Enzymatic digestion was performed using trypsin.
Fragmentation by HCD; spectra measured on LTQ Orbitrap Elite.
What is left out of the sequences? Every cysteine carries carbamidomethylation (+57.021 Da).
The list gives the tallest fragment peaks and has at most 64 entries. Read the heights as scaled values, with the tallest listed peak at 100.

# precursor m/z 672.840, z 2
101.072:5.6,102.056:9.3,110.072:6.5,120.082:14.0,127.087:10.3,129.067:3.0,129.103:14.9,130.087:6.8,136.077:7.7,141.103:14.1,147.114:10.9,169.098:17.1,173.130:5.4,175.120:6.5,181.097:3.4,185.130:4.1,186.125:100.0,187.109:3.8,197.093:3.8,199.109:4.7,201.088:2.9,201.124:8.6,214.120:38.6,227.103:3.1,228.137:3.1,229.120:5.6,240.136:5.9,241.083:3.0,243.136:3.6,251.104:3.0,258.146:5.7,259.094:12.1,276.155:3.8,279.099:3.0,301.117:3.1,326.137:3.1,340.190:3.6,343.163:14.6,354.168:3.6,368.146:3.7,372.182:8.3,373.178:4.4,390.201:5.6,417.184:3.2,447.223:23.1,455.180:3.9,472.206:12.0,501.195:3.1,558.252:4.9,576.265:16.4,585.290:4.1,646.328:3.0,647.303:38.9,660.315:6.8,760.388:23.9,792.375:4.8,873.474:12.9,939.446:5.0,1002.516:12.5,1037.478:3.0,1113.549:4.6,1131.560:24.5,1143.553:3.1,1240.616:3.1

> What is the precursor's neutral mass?
By the relation M = (m/z − 1.00728) × 2, M is 1343.665 Da.

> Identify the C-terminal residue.
Lysine [K].

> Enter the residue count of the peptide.
12 residues long.

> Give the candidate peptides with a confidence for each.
{"NVEELIAEGNEK": "firm"}

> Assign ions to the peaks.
{"186.125": "a2", "647.303": "y6", "214.120": "b2", "1131.560": "y10", "760.388": "y7", "447.223": "y4", "576.265": "y5", "129.103": "y1-H2O", "343.163": "b3", "873.474": "y8", "1002.516": "y9", "259.094": "internal EE", "472.206": "b4", "147.114": "y1", "102.056": "E immonium", "201.124": "internal VE-CO", "372.182": "y7-NH3(2+)", "130.087": "y1-NH3", "258.146": "y2-H2O", "390.201": "y3", "229.120": "internal VE", "558.252": "y5-H2O", "1113.549": "y10-H2O", "373.178": "y3-NH3", "185.130": "internal IA", "585.290": "b5", "455.180": "b4-NH3", "197.093": "b2-NH3", "276.155": "y2", "243.136": "internal EL", "326.137": "b3-NH3", "301.117": "internal EGN", "241.083": "internal EE-H2O", "201.088": "internal AE"}

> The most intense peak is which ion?
The signal at m/z 186.125 is annotated a2: the first 2 residues (NV), charge 1+, minus CO.

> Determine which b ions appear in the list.
b2, b3, b4 and b5.

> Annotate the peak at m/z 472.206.
m/z 472.206 is due to b4, that is, the first 4 residues (NVEE), charge 1+.